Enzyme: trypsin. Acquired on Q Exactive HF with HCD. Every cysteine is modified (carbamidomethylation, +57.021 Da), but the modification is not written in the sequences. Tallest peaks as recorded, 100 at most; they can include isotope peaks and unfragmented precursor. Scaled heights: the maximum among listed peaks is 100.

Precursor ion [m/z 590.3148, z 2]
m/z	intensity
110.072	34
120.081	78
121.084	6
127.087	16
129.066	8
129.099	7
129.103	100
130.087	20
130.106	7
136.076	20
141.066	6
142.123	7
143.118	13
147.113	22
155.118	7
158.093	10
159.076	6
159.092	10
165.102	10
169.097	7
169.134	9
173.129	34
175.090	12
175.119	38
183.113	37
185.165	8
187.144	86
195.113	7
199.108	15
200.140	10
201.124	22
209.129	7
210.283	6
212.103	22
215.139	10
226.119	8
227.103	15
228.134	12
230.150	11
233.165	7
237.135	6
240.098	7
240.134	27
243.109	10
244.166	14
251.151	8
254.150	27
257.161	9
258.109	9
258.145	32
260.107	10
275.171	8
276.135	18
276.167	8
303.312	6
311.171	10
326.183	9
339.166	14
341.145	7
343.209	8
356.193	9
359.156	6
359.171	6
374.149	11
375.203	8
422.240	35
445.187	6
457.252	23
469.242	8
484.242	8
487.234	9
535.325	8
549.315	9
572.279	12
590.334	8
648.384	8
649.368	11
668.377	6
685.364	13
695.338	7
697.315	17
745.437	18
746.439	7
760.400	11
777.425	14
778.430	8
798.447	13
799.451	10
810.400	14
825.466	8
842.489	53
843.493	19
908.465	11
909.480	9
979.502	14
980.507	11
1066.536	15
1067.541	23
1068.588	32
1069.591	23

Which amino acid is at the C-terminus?
K, that is, lysine.

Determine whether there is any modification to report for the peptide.
No modifications to list.

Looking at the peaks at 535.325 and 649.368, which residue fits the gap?
For a gap of 114.043, the match is asparagine (N), with residue mass 114.043.

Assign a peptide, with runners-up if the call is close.
ISAMQNIFQK - almost certain

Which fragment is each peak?
Imm-F 120.081, Imm-F isotope 121.084, y1-H2O 129.103, y1-NH3 130.087, y1-H2O isotope 130.106, y1 147.113, a2 173.129, b2-H2O 183.113, b2 201.124, a3 244.166, b3-H2O 254.150, y2-H2O 257.161, y2-NH3 258.145, y2 275.171, QNI internal 356.193, MQN internal 374.149, NIF internal 375.203, y3 422.240, AMQN internal 445.187, MQNI internal 487.234, y4 535.325, y5 649.368, y6-NH3 760.400, y6 777.425, y6 isotope 778.430, y7 908.465, y8 979.502, y8 isotope 980.507, y9 1066.536

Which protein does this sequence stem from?
Protein mab-21-like 4 (Mab21l4, Q8CEZ4), residues 434 to 443.

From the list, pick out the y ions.
y1, y2, y3, y4, y5, y6, y7, y8 and y9.